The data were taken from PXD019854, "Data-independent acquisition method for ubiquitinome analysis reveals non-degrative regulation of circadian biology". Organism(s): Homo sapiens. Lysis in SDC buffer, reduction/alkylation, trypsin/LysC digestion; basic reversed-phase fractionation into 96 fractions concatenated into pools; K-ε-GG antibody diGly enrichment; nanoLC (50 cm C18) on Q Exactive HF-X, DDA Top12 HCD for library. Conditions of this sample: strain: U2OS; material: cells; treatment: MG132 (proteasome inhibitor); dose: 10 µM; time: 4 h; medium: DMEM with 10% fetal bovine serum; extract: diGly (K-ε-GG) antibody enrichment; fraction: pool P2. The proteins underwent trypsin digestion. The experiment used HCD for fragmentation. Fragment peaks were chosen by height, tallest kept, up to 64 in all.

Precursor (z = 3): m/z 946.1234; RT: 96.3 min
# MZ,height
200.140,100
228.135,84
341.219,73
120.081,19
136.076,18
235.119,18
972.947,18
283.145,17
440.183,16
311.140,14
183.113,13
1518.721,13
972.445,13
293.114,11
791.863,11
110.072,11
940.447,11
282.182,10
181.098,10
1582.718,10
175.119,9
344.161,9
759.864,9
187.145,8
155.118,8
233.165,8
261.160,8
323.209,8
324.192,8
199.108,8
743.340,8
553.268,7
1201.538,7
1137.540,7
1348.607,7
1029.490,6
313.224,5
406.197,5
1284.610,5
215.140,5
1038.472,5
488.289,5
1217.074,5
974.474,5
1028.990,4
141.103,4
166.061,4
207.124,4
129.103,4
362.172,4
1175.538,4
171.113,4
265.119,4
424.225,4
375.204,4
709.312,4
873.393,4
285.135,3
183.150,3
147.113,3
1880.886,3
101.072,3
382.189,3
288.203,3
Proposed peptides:
1. NLIFYELPTYPHFYSEIC(+57.02)NM(+15.99)LR, high
Mods: carbamidomethylation on C18 and oxidation on M20
Molecular formula: C132H190N30O36S2
Monoisotopic mass: 2835.3400 Da
Precursor error: +2.9 ppm
Protein match: U3 small nucleolar RNA-associated protein 25 homolog (UTP25, Q68CQ4)
Protein positions: 684-705
Species: Homo sapiens
Fragment annotation: immonium H 110.07, immonium F 120.08, immonium Y 136.08, int(PT-CO) 171.11, y1 175.12, int(PT-H2O) 181.10, int(PT) 199.11, a2 200.14, int(PH-CO) 207.12, b2 228.14, int(IF-CO) 233.17, int(PH) 235.12, int(IF) 261.16, int(TY) 265.12, int(FY-CO) 283.15, int(HF) 285.14, y2 288.20, int(YE) 293.11, int(FY) 311.14, a3 313.22, b3-H2O 323.21, b3-NH3 324.19, b3 341.22, int(PTY-H2O) 344.16, int(PTY) 362.17, int(PHF) 382.19, int(YEL) 406.20, int(IFY) 424.23, int(FYE) 440.18, b4 488.29, int(IFYE) 553.27, y5 709.31, y11++ 743.34, y12-CH4SO++ 759.86, y12++ 791.86, y13++ 873.39, prec-NH3+++ 940.45, y15++ 972.45, y15++ 13C 972.95, y8-CH4SO 974.47, y16++ 1028.99, y16++ 13C 1029.49, y8 1038.47, y9-CH4SO 1137.54, y9 1201.54, y10-CH4SO 1284.61, y10 1348.61, y12-CH4SO 1518.72, y12 1582.72